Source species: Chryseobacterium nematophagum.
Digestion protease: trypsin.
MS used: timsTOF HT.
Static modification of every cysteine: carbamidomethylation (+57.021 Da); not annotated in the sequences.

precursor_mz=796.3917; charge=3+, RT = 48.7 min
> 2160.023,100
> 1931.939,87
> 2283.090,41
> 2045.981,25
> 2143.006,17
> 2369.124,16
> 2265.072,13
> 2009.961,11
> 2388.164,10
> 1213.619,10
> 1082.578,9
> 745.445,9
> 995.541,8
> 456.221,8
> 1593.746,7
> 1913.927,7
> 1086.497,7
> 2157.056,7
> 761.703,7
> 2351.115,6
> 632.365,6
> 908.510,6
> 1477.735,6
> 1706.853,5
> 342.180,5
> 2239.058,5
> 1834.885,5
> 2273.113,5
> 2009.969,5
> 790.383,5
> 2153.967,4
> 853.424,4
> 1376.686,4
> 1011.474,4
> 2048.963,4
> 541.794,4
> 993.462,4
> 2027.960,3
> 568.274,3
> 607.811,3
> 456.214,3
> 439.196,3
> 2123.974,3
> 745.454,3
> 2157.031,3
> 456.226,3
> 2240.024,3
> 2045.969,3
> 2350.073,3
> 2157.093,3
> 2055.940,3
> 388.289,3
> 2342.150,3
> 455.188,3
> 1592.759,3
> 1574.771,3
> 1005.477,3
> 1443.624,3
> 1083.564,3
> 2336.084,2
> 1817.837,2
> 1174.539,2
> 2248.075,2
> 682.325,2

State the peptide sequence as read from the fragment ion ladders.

At charge 3+, a precursor m/z of 796.3917 gives a neutral mass of 2386.153 Da.

y series (read from the C-terminus; start 19.018, water plus a proton):
y? 388.289: +369.271 = a gap, not read here
y? 632.365: +244.076 = a gap that may be D + E, or M(+15.99) + P (this step gives no order)
y? 745.445: +113.080 = L/I
y? 908.510: +163.065 = Y
y? 995.541: +87.031 = S
y? 1082.578: +87.037 = S
y? 1213.619: +131.041 = M
y? 1376.686: +163.067 = Y
y? 1477.735: +101.049 = T
y? 1592.759: +115.024 = D
y? 1834.885: +242.126 = a gap that may be E + L/I, or K + N (this step gives no order)
y? 1931.939: +97.054 = P
y? 2045.969: +114.030 = N
y? 2160.023: +114.054 = N
y? 2273.113: +113.090 = L/I
From the final y ion to the whole peptide (MH+): 114.05 = N

With a proton (1.007) as the starting point, the b ladder from the N-terminus reads:
b? 342.180: +341.173 = a gap, not read here
b? 456.221: +114.041 = N
b? 682.325: +226.104 = a gap that may be E + P (this step gives no order)
b? 1011.474: +329.149 = a gap, not read here
b? 1174.539: +163.065 = Y

Joining the ladders at b 682.325 and y 1834.885: 129.04 = E
Joining the ladders at b 682.325 and y 1592.759: 113.08 = L/I

Together the steps give NLNNPELDTYMSSYL{244.076}{369.271}, with each open stretch written as its mass. Each L may be isoleucine.

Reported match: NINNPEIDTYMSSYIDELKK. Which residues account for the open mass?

244.076 = DE (calculated 244.070)
369.271 = LKK (calculated 369.274)
The whole peptide comes to 2386.136 Da, against 2386.153 measured.

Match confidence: 99%
Assignments:
342.180,b3
388.289,y3
439.196,b4-NH3
455.188,NNPE internal
456.221,b4
541.794,y9(2+)
632.365,y5
682.325,b6
745.445,y6
790.383,prec-H2O(3+)
853.424,y14(2+)
908.510,y7
993.462,b9-H2O
995.541,y8
1011.474,b9
1082.578,y9
1174.539,b10
1213.619,y10
1376.686,y11
1477.735,y12
1592.759,y13
1817.837,y15-NH3
1834.885,y15
1913.927,y16-H2O
1931.939,y16
2027.960,y17-H2O
2045.969,y17
2143.006,y18-NH3
2160.023,y18
2273.113,y19